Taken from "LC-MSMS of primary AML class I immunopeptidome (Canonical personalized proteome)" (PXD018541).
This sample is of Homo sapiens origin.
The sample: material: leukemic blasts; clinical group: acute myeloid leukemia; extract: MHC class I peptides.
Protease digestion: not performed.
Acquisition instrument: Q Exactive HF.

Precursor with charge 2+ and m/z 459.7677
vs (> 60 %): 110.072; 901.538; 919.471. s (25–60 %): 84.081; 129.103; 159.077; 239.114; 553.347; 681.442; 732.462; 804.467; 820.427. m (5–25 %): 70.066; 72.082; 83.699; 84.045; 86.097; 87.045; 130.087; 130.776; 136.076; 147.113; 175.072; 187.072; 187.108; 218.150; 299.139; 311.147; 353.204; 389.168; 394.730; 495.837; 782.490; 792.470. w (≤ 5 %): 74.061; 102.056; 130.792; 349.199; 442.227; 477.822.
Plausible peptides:
* DASSKVLAK (confidence 90%)
PTMs: none | Elemental formula: C39H71N11O14 | Calculated mass: 917.5182 Da | Precursor mass error: +2.9 ppm | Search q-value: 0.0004 | Protein's organism: Homo sapiens | Observed mass: 917.521 Da | Order taken from the database: D1-A2, S3-L7
Matched peaks: 72.082 immonium V, 84.081 immonium K-NH3, 86.097 immonium L/I, 129.103 y1-H2O, 130.087 y1-NH3, 147.113 y1, 159.077 a2, 187.072 b2, 218.150 y2, 732.462 y7